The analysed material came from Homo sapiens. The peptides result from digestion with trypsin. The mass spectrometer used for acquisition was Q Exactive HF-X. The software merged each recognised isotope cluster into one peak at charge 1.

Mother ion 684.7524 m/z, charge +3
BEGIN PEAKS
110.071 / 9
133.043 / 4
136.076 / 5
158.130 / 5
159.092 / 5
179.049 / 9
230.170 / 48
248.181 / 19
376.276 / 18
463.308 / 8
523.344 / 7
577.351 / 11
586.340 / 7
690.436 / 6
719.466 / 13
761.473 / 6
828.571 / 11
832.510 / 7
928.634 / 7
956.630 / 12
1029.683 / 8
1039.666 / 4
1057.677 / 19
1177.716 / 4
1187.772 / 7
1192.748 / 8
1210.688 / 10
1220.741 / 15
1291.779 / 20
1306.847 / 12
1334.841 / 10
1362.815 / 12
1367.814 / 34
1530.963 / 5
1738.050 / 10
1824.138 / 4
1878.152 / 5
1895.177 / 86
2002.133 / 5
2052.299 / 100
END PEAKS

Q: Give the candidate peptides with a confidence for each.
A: [TMT6plex]-K[TMT6plex]LQQTYAALNSK[TMT6plex], very strong, 99%

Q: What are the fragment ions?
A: 376.276 = y1 +K[TMT6plex]; 463.308 = y2 +S; 577.351 = y3 +N; 690.436 = y4 +L; 761.473 = y5 +A; 832.510 = y6 +A; 828.571 = b3 +[TMT6plex]-K[TMT6plex]LQ; 956.630 = b4 +Q; 1057.677 = b5 +T; 1220.741 = b6 +Y; 1291.779 = b7 +A; 1362.815 = b8 +A; 1039.666 = b5-H2O; 928.634 = a4; 1029.683 = a5; 1192.748 = a6; 136.076 = immonium Y; 230.170 = intact tag

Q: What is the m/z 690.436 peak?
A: Ion y4 is the peak at m/z 690.436: the last 4 residues (LNSK), charge 1+.

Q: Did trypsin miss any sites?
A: 1 (after K1).

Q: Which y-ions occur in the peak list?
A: y1, y2, y3, y4, y5 and y6.

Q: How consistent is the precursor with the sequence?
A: Against the calculated m/z of 684.7522, the error is +0.3 ppm.